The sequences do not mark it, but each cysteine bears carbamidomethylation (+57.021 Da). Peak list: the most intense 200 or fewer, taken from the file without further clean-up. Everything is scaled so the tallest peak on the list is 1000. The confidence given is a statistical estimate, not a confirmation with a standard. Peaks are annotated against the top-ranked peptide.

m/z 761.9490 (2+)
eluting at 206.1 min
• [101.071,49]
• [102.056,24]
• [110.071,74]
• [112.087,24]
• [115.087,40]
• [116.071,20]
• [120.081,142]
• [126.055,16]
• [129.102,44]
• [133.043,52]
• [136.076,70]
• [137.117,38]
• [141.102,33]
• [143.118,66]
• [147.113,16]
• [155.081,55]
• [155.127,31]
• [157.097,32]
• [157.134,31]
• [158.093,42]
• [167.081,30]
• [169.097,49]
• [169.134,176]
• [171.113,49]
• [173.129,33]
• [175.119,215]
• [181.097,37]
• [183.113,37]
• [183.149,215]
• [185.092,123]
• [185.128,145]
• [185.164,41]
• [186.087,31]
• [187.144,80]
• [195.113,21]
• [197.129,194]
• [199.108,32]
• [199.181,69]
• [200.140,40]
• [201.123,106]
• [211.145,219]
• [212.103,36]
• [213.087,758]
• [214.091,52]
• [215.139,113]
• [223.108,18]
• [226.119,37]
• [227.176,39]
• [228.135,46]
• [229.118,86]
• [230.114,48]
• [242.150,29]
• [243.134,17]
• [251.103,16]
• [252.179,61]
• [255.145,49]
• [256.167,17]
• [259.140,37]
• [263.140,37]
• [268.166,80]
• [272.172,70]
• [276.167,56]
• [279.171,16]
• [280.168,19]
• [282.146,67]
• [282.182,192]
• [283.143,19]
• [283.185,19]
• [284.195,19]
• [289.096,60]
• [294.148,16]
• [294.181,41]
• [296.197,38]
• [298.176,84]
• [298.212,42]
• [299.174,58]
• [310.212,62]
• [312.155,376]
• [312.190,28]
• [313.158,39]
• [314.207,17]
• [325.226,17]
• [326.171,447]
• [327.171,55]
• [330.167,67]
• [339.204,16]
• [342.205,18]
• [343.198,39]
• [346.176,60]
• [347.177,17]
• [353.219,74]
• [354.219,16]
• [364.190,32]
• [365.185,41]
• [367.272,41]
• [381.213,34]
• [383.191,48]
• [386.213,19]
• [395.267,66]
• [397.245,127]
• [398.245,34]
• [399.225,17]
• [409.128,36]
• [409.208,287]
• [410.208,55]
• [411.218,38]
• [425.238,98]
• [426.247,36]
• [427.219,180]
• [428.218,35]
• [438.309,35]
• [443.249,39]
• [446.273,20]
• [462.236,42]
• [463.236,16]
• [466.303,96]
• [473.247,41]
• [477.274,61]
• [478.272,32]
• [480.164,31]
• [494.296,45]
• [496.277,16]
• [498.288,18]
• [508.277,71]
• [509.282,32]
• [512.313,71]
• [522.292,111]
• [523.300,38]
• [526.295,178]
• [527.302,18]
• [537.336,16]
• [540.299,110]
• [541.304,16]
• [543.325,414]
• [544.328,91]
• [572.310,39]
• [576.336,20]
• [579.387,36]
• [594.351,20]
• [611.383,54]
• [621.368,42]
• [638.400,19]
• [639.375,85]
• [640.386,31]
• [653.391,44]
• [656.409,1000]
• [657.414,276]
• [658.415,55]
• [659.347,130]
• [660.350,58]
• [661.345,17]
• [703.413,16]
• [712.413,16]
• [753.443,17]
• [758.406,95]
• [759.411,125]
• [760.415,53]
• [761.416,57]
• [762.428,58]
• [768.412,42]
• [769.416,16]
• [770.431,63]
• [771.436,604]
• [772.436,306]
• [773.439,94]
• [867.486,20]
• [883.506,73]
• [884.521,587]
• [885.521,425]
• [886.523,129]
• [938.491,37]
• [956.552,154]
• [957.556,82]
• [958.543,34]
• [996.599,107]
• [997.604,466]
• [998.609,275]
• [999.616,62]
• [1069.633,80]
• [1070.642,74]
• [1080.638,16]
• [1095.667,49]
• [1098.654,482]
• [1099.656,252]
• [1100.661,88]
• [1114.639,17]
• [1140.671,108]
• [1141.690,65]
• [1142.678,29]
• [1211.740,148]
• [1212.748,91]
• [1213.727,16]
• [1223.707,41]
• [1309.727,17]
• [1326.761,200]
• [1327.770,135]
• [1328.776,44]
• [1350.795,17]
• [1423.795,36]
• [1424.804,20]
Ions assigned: y1 +R at 175.119; y2 +T at 276.167; y4 +GI at 446.273; y5 +P at 543.325; y6 +L at 656.409; y7 +D at 771.436; y8 +I at 884.521; y9 +L at 997.604; y10 +T at 1098.654; y11 +L at 1211.740; y12 +D at 1326.761; y13^2 +P at 712.413; b2 +VP at 197.129; b3 +D at 312.155; b4 +L at 425.238; b6 +TL at 639.375; b8 +ID at 867.486; y1-NH3 at 158.093; y2-NH3 at 259.140; y6-H2O at 638.400; y10-H2O at 1080.638; y12-NH3 at 1309.727; y13-H2O^2 at 703.413; b3-H2O at 294.148; b5-H2O at 508.277; a2 at 169.134; a4 at 397.245; internal-GI-CO at 143.118; internal-PG at 155.081; internal-GI at 171.113; internal-LP-CO at 183.149; internal-PD-CO at 185.092; internal-LT-CO at 187.144; internal-LI-CO at 199.181; internal-DL-CO at 201.123; internal-LP at 211.145; internal-PD at 213.087; internal-LT at 215.139; internal-LI at 227.176; internal-DL at 229.118; internal-LPG at 268.166; internal-PDL at 326.171; internal-DLT at 330.167; internal-LID at 342.205; internal-DLPG at 383.191; internal-PDLT at 427.219; internal-DLTL at 443.249; internal-PDLTL at 540.299; internal-PDLTLI at 653.391; immonium R-NH3 at 112.087; internal-PD 13C at 214.091; b3 13C at 313.158; internal-PDL 13C at 327.171; a4 13C at 398.245; internal-PDLT 13C at 428.218; b5-H2O 13C at 509.282; internal-PDLTL 13C at 541.304; y5 13C at 544.328; y6 13C at 657.414; y6 13C2 at 658.415; y7 13C at 772.436; y7 13C2 at 773.439; y8 13C at 885.521; y8 13C2 at 886.523; y9 13C at 998.609; y9 13C2 at 999.616; y10 13C at 1099.656; y10 13C2 at 1100.661; y11 13C at 1212.748; y12 13C at 1327.770; y12 13C2 at 1328.776
Candidates:
  VPDLTLIDLPGITR | fair
  VPDLTIIDLPGITR | speculative
Measured neutral mass: 1521.883 Da

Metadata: Species of origin: Homo sapiens. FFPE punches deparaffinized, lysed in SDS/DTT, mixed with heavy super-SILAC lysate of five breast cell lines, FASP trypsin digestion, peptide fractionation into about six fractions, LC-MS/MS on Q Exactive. The sample: material: breast tumour tissue (FFPE) spiked with super-SILAC mix. Peptides were fragmented with HCD.